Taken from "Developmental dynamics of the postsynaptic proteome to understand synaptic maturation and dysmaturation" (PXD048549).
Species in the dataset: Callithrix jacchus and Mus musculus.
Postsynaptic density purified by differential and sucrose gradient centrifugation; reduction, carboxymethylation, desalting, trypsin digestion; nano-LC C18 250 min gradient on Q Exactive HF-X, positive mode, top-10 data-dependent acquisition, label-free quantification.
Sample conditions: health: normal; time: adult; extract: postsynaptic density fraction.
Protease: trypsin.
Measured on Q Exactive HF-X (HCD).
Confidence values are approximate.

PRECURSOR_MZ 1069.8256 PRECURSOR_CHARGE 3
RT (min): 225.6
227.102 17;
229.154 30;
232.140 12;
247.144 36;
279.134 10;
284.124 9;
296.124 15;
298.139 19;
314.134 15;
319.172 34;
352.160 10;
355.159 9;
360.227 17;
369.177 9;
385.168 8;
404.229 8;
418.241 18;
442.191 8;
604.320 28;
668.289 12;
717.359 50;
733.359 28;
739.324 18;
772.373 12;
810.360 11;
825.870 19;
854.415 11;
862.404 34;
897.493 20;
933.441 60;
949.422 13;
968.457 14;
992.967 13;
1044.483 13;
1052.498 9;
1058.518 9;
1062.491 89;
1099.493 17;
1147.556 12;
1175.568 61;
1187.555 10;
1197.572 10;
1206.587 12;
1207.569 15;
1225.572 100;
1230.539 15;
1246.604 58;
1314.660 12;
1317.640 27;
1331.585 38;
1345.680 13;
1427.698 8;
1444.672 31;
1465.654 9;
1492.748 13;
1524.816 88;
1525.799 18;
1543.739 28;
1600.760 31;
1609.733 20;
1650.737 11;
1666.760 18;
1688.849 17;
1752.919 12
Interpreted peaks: 404.229 is y3 +AWK, 717.359 is y6 +PTD, 854.415 is y7 +H, 968.457 is y8 +N, 1099.493 is y9 +M, 1230.539 is y10 +M, 1331.585 is y11 +T, 1444.672 is y12 +I, 247.144 is b2 +VF, 360.227 is b3 +L, 1058.518 is b8, 1187.555 is b9 +E, 1465.654 is b11 +YD, 1650.737 is b13 +NA, 825.870 is b13^2, 296.124 is PTD-H2O internal, 314.134 is PTD internal
Sequence: VFLYDKYEEYDNAIITMMNHPTDAWK
Reliability: 99%
Calculated monoisotopic mass: 3206.4729 Da; Precursor error: -5.6 ppm; Matched intensity: 22%; Bond coverage: 14 of 25; Measured neutral mass: 3206.455 Da; Termini: one end was not made by the enzyme; Residues the ladder does not order: V1-F2, Y4-E8, Y10-D11, N12-A13, P21-D23, A24-K26